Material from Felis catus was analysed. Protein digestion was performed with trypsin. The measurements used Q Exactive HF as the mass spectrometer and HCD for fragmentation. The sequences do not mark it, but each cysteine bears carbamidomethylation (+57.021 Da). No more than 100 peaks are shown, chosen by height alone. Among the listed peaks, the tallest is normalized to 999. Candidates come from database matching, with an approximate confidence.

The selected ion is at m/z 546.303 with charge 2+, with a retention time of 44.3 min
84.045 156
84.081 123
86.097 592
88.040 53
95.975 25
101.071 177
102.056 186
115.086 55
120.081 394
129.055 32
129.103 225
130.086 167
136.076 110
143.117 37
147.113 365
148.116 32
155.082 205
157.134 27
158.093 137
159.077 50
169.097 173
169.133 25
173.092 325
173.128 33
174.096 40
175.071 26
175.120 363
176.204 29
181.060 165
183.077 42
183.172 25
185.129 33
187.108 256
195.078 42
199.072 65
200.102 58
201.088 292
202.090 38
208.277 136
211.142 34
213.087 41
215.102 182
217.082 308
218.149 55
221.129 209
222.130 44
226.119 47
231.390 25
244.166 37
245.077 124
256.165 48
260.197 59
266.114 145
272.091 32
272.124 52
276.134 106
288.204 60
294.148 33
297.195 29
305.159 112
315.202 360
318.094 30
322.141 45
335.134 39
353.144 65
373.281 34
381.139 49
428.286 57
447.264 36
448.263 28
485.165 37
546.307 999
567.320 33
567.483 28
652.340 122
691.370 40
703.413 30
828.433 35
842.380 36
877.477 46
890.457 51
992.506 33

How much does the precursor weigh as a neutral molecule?
From (m/z − 1.00728) × 2 we get 1090.591 Da.

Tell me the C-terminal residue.
It is lysine (K).

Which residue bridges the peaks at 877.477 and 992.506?
The separation is 115.029, consistent with aspartate (D) at residue mass 115.027.

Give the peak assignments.
147.113 [y1], 218.149 [y2], 315.202 [y3], 428.286 [y4], 703.413 [y6], 877.477 [y8], 992.506 [y9], 215.102 [b2], 129.103 [y1-H2O], 130.086 [y1-NH3], 187.108 [a2], 322.141 [internal SSF], 84.045 [immonium Q-NH3], 84.081 [immonium K-NH3], 86.097 [immonium L/I], 88.040 [immonium D], 101.071 [immonium Q], 120.081 [immonium F], 148.116 [y1 M+1]

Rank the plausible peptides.
VDSSFQLPAK
Estimated confidence: 0.90

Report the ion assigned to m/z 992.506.
Peak at m/z 992.506, assigned y9: the last 9 residues (DSSFQLPAK), charge 1+.

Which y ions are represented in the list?
y1, y2, y3, y4, y6, y8 and y9.

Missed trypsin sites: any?
There are none.

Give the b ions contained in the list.
b2.